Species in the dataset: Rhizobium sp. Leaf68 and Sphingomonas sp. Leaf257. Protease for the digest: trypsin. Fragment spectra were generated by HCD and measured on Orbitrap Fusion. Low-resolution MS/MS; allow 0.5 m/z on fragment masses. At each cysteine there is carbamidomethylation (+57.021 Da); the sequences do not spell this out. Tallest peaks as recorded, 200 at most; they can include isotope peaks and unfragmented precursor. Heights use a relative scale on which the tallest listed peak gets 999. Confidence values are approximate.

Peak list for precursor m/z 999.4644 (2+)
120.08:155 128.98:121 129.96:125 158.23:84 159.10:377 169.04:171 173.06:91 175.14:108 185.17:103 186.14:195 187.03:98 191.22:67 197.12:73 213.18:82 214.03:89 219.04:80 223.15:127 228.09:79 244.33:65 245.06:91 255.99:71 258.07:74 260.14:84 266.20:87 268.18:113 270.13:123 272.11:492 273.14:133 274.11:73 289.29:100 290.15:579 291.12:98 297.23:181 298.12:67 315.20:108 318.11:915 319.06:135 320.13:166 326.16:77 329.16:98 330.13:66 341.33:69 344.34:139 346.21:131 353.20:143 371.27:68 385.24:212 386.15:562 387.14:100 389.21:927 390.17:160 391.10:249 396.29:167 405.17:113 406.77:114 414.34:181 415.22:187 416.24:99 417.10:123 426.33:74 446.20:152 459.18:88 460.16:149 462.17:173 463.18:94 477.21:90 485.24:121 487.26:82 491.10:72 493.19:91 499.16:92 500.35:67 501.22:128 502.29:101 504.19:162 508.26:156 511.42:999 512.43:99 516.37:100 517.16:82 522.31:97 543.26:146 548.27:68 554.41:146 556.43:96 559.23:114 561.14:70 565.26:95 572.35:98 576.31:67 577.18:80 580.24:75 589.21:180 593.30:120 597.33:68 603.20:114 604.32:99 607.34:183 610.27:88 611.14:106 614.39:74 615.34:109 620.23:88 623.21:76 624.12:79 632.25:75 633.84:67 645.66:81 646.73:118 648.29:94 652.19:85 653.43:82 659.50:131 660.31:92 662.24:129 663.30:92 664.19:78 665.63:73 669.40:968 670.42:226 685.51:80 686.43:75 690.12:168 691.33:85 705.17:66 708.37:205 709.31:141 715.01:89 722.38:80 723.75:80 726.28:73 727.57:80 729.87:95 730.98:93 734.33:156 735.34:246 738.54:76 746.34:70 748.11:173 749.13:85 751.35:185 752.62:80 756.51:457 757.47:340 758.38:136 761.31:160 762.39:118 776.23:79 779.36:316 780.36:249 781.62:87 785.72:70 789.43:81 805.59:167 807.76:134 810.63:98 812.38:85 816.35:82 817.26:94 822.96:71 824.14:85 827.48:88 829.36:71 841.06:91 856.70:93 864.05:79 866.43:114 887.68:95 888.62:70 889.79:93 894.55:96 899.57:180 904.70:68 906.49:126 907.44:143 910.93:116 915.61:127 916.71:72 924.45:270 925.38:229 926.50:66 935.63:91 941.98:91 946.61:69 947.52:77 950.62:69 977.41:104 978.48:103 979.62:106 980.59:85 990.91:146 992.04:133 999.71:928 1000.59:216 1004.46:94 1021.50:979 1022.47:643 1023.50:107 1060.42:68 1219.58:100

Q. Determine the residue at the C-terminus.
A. The residue is proline (P).

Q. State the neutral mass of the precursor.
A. The m/z less the proton mass (1.00728), all multiplied by 2, is 1996.914 Da.

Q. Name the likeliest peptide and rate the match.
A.
1. MWAFGDAPTPPASPADRNP - 99%

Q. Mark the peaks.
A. 386.15 = y3; 501.22 = y4; 572.35 = y5; 669.40 = y6; 756.51 = y7; 827.48 = y8; 924.45 = y9; 1021.50 = y10; 511.42 = y10^2; 1219.58 = y12; 318.11 = b2; 389.21 = b3; 593.30 = b5; 708.37 = b6; 779.36 = b7; 977.41 = b9; 371.27 = b3-H2O; 761.31 = b7-H2O; 290.15 = a2; 508.26 = a4; 565.26 = a5; 751.35 = a7; 120.08 = imm. F; 159.10 = imm. W; 387.14 = y3 13C; 390.17 = b3 13C; 670.42 = y6 13C; 1022.47 = y10 13C

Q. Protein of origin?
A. Ribosomal silencing factor RsfS (rsfS, A0ABU5LLX4, Sphingomonas sanguinis), residues 116 to 134.

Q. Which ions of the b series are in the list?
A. b2, b3, b5, b6, b7 and b9.

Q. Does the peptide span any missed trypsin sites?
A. After R17; 1 in total.